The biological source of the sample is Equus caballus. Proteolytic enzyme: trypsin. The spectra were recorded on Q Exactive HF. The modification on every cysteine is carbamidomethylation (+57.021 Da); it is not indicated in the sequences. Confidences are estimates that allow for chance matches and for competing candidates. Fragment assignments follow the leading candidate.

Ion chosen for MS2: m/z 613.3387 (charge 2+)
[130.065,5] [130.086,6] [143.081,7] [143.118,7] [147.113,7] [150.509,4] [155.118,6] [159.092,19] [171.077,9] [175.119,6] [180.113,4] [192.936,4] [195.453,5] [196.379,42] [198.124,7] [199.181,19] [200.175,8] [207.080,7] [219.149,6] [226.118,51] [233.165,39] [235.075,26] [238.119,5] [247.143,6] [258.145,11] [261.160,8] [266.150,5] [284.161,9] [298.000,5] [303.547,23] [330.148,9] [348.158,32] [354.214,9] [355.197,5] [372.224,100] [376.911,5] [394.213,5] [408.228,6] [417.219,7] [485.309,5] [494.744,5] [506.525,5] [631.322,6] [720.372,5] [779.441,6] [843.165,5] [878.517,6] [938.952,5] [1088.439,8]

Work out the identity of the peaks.
372.22 [y3], 348.16 [b3], 235.08 [b2], 258.15 [y2-17], 284.16 [b3-64], 330.15 [b3-18], 354.21 [y3-18], 171.08 [b2-64], 147.11 [y1], 207.08 [a2], 130.09 [y1-17], 408.23 [int. FFL], 878.52 [y7], 779.44 [y6], 485.31 [y4], 355.20 [y3-17], 394.21 [int. VFF]

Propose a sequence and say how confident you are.
M[Oxidation]SIVFFLPQK
Certainty: almost certain, 99%

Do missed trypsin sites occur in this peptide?
No.

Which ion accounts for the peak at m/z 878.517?
For m/z 878.517, the assignment is y7: the last 7 residues (VFFLPQK), charge 1+.

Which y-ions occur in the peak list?
y1, y3, y4, y6 and y7.